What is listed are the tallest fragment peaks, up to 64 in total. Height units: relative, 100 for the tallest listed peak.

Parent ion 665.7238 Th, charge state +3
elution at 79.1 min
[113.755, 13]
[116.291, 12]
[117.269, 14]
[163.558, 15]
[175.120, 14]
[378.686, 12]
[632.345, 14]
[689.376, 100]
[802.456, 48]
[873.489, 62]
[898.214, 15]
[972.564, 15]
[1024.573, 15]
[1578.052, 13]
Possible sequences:
- WLGVAALGLAAVALGTVAWR - 0.90
PTMs: none; Chemical formula: C95H151N25O22; Monoisotopic mass: 1994.1466 Da; Error: +1.5 ppm; Backbone bonds with an ion: 6 of 19; Protein: Mitochondrial amidoxime reducing component 2 (MTARC2, Q969Z3); Residues: 22-41; Species: Homo sapiens; Measured neutral mass: 1994.150 Da; Order taken from the database: W1-A11, T16-W19
Peak labels: {"175.120": "y1", "632.345": "y5", "689.376": "y6", "802.456": "y7", "873.489": "y8", "972.564": "y9"}

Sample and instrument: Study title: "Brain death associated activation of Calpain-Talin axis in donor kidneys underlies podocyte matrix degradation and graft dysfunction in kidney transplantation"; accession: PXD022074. Organism of origin: Homo sapiens. Experimental condition: run type: fraction series; material: kidney cortex biopsy, pooled; fraction: gel slice 16. For digestion, trypsin was used. Acquisition instrument: Q Exactive HF.